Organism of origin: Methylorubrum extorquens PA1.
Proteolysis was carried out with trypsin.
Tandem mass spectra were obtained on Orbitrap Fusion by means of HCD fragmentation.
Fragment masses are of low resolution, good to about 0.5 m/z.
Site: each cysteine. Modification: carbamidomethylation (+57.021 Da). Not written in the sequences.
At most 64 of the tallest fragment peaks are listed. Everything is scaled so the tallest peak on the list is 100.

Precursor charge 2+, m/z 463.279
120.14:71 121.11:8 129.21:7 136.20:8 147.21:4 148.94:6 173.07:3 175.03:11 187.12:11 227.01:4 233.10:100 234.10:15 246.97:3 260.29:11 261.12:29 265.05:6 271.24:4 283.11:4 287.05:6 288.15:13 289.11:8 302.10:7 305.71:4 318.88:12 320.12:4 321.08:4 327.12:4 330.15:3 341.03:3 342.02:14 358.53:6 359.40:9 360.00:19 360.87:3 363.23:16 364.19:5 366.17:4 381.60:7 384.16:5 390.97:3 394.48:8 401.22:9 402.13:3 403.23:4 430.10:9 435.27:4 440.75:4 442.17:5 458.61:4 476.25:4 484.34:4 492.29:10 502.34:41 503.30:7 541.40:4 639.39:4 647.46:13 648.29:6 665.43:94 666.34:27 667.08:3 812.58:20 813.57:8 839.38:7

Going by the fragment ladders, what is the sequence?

The precursor sits at m/z 463.279 with charge 2+, so the neutral mass is 924.543 Da.

From a start of water plus a proton (19.018), the y ions read from the C-terminal end:
y1 175.03: +156.01 = R
y2 288.15: +113.12 = L/I
y3 401.22: +113.07 = L/I
y4 502.34: +101.12 = T
y5 665.43: +163.09 = Y
y6 812.58: +147.15 = F
How far from the last y ion to MH+? 112.97 = L/I

Result: LFYTLLR, 924.543 Da (calculated). These steps cannot tell L from I.

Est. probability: 99%
Identified fragments: {"y1": 175.03, "y2": 288.15, "y3": 401.22, "y4": 502.34, "y5": 665.43, "y6": 812.58, "b2": 261.12, "y2-NH3": 271.24, "y4-H2O": 484.34, "a2": 233.10, "Imm-F": 120.14, "y3 isotope": 402.13, "y4 isotope": 503.30, "y5 isotope": 666.34, "y6 isotope": 813.57}